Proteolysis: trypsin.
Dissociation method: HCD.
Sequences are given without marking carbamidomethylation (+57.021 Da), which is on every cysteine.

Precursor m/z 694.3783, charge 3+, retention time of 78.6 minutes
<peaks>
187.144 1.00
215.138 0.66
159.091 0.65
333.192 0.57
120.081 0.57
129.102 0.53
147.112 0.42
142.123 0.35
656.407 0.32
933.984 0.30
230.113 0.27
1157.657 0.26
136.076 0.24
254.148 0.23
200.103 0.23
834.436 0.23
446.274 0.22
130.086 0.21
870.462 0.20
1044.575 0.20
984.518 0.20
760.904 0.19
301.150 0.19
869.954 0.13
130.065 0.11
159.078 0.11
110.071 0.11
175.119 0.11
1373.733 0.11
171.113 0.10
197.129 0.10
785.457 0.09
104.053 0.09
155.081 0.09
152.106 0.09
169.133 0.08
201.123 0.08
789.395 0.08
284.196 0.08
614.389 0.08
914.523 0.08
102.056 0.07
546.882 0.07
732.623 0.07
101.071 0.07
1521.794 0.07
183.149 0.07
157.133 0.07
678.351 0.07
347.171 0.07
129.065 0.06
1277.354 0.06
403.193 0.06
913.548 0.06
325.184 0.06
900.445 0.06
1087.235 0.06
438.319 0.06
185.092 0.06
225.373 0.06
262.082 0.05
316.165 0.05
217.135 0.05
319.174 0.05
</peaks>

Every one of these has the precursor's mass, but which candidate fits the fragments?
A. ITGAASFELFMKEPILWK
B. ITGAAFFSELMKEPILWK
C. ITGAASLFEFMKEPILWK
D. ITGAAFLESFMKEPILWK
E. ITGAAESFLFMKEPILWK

Option B, ITGAAFFSELMKEPILWK.

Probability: 0.99
Fragment annotation:
101.071  internal GA-CO
102.056  immonium E
104.053  immonium M
120.081  immonium F
129.065  internal GA
129.102  y1-H2O
130.086  y1-NH3
147.112  y1
159.091  immonium W
187.144  a2
197.129  b2-H2O
200.103  internal GAA
215.138  b2
230.113  internal TGA
254.148  b3-H2O
301.150  internal TGAA
316.165  y2-NH3
325.184  b4-H2O
333.192  y2
347.171  internal GAAF
446.274  y3
656.407  y5
760.904  y12²⁺
785.457  y6
834.436  y13²⁺
869.954  y14²⁺
870.462  y14²⁺ 13C
913.548  y7
933.984  y16²⁺
984.518  y17²⁺
1044.575  y8
1157.657  y9
1373.733  y11